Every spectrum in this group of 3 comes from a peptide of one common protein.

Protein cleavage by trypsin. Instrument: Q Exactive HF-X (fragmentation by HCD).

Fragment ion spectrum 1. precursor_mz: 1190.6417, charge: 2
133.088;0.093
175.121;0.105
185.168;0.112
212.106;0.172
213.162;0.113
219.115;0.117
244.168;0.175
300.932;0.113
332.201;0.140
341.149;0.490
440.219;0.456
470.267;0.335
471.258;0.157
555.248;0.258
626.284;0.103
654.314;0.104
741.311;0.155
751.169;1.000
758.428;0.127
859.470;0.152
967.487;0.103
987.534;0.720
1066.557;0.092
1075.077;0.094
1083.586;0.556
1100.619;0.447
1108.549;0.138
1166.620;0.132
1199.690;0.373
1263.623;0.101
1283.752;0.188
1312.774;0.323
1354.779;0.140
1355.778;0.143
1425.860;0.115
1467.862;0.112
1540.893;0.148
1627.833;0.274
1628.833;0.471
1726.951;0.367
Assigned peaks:
y1 +R	175.121
y7	758.428
y8 +T	859.470
y10 +GA	987.534
y11 +I	1100.619
y12 +V	1199.690
y13 +I	1312.774
y14 +I	1425.860
y15 +D	1540.893
y17 +N(deam)A	1726.951
y21++	1083.586
b5	555.248
b6 +V	654.314
y21-NH3++	1075.077
b12-NH3	1263.623
int. IV-CO	185.168
int. PN	212.106
int. IV	213.162
int. PNE	341.149
int. VPNE	440.219
int. PNEVN(deam)A	626.284
Proposed peptide: DVPNEVN(deam)ADIIVIGATGLNAVER [95%]

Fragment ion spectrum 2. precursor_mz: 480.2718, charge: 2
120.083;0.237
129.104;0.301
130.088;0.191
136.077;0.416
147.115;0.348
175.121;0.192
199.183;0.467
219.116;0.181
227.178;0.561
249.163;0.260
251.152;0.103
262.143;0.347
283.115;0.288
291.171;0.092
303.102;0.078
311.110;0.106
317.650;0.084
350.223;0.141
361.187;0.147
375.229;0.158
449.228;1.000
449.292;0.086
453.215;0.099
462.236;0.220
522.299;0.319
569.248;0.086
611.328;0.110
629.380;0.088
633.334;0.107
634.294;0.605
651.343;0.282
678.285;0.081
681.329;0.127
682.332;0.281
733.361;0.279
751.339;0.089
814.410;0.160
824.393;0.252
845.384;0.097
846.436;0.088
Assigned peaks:
y1 +K	147.115
y3 +GS	291.171
y6 +PMD	634.294
y6++	317.650
y7 +V	733.361
b2 +IL	227.178
y1-H2O	129.104
y1-NH3	130.088
a2	199.183
Proposed peptide: ILVPMDGSK [99%]

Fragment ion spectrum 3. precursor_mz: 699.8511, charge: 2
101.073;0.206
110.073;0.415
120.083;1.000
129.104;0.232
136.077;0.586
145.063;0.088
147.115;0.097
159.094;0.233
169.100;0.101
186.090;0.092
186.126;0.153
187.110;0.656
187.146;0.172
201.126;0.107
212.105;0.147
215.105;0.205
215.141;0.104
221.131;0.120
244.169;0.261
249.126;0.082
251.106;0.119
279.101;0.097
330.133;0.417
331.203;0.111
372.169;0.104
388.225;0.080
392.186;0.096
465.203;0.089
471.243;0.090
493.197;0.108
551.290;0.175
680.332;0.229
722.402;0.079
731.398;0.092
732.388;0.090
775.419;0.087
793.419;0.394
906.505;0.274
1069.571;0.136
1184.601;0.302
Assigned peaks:
y1 +K	147.115
y2 +P	244.169
y3 +S	331.203
y4 +G	388.225
y5 +Y	551.290
y6 +E	680.332
y7 +I	793.419
y8 +L	906.505
y9 +Y	1069.571
y10 +D	1184.601
b2 +N(deam)V	215.105
b3 +D	330.133
b4 +Y	493.197
y1-H2O	129.104
a2	187.110
a4	465.203
int. GS	145.063
int. DY-CO	251.106
int. DY	279.101
int. DYL	392.186
Imm-Y	136.077
Proposed peptide: N(deam)VDYLIEYGSPK [98%]

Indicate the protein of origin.
Universal stress protein (KII88_08655, A0AB35G1F1, Leuconostoc gelidum).

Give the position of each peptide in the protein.
ILVPMDGSK (8-16), NVDYLIEYGSPK (85-96), DVPNEVNADIIVIGATGLNAVER (102-124).

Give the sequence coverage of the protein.
In residues: 44 of 147, or 30%.